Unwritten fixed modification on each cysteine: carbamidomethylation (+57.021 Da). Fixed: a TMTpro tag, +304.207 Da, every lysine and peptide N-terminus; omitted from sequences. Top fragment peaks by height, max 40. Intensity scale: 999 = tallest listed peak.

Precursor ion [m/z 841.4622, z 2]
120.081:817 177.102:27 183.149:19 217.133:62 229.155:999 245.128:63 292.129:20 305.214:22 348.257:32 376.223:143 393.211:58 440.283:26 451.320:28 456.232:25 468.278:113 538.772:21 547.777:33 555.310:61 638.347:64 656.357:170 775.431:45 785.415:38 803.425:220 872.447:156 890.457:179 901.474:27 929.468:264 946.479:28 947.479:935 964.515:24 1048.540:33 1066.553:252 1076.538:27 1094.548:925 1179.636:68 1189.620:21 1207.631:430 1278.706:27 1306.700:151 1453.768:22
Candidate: YSTFSGFLVFPL [99%]
Modified residues: only the fixed ones; Precursor error: +0.6 ppm; Share of listed intensity explained: 95%; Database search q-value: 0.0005; Observed mass: 1680.910 Da
Identified fragments:
imm F: 120.081
FP-CO internal: 217.133
y2: 229.155
FP internal: 245.128
FSG internal: 292.129
whole tag: 305.214
y3: 376.223
a1: 440.283
b1: 468.278
b2: 555.310
b3-H2O: 638.347
b3: 656.357
a4: 775.431
b4-H2O: 785.415
b4: 803.425
b5-H2O: 872.447
b5: 890.457
b6-H2O: 929.468
b6: 947.479
a7: 1066.553
b7-H2O: 1076.538
b7: 1094.548
a8: 1179.636
b8-H2O: 1189.620
b8: 1207.631
a9: 1278.706
b9: 1306.700
b10: 1453.768

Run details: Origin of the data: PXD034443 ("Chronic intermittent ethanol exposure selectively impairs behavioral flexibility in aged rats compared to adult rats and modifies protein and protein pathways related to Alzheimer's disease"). The sample comes from Rattus norvegicus. The sample: material: hippocampus; time: young adult (8 weeks old at start); tmt mix: ethanol gavage and water gavage rats; fraction: 23. Proteolytic enzyme: trypsin. Spectrometer: Q Exactive HF.